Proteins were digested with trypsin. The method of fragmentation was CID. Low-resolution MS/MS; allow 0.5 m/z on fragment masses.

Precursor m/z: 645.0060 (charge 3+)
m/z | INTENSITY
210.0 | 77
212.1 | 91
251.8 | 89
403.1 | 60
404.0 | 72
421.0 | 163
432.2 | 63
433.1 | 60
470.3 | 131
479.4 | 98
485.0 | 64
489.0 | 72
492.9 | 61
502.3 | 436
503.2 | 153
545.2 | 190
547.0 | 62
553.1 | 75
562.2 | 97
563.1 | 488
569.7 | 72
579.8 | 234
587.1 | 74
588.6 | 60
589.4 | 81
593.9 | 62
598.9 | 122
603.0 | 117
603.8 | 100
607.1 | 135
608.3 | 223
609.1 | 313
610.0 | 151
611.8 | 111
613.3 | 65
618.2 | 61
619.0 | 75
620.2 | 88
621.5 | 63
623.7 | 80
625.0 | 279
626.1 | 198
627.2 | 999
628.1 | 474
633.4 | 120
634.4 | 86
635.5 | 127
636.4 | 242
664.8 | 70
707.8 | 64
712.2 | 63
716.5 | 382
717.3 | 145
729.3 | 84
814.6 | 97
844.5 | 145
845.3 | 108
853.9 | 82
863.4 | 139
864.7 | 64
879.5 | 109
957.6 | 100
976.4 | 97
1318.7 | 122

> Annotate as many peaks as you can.
m/z 251.8: y4²⁺
m/z 470.3: y8-H2O²⁺
m/z 479.4: y8²⁺
m/z 489.0: b8²⁺
m/z 502.3: y4
m/z 503.2: y4 isotope
m/z 545.2: b9²⁺
m/z 593.9: b10-H2O²⁺
m/z 603.0: b10²⁺
m/z 618.2: b5
m/z 716.5: b12²⁺
m/z 729.3: y6
m/z 814.6: b14²⁺
m/z 844.5: y7
m/z 853.9: y14²⁺
m/z 863.4: b7
m/z 957.6: y8
m/z 976.4: b8
m/z 1318.7: b11

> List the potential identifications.
NLYQVNMILDNLPVMR
ID confidence: 99%

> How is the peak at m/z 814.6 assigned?
For m/z 814.6, the assignment is b14²⁺: the first 14 residues (NLYQVNMILDNLPV), charge 2+.

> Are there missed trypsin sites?
The peptide contains none.

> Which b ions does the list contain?
b5, b7, b8, b9, b10, b11, b12 and b14.

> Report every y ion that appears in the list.
y4, y6, y7, y8 and y14.